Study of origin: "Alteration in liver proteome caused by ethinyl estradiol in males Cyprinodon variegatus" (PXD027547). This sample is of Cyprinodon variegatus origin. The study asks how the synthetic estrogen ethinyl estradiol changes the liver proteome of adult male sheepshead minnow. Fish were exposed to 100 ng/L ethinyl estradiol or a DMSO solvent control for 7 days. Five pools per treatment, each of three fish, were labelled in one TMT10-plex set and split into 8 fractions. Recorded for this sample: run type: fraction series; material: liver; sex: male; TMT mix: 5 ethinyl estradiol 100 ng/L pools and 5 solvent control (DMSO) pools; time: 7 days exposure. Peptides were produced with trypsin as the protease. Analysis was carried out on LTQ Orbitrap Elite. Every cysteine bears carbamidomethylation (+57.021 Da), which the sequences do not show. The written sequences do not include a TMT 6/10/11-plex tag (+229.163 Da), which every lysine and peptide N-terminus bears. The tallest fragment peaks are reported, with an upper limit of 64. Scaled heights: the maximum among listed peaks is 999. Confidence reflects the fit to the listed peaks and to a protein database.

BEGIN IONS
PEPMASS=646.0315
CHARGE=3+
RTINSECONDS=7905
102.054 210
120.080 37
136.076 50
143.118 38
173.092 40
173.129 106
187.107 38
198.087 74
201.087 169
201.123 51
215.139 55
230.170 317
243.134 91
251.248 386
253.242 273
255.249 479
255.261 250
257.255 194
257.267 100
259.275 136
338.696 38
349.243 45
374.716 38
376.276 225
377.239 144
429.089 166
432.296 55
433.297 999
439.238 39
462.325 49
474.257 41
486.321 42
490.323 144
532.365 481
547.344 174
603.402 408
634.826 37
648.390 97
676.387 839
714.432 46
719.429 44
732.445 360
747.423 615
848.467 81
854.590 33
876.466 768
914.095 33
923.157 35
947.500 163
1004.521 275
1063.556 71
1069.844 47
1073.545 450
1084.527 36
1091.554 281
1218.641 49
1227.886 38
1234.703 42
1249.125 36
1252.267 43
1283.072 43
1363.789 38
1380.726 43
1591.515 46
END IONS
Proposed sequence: FIGEAEAGSIEAVGK
Certainty: 0.99
Other possibilities: none
PTMs: only the fixed ones
Molecular formula: C81[13C]8H144N18[15N]2O27
Calculated mass: 1935.0719 Da
Intensity explained: 72%
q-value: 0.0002
Observed mass: 1935.073 Da
Order not fixed by the main ion series: none
Annotation:
  102.054 immonium E
  120.080 immonium F
  173.092 internal-EA-CO
  173.129 internal-SI-CO
  201.087 internal-EA
  201.123 internal-SI
  215.139 internal-IE-CO
  230.170 cleaved tag
  243.134 internal-IE
  349.243 a1
  376.276 y1
  377.239 b1
  433.297 y2
  462.325 a2
  490.323 b2
  532.365 y3
  547.344 b3
  603.402 y4
  648.390 a4
  676.387 b4
  714.432 y5-H2O
  719.429 a5
  732.445 y5
  747.423 b5
  848.467 a6
  876.466 b6
  947.500 b7
  1004.521 b8
  1063.556 a9
  1073.545 b9-H2O
  1091.554 b9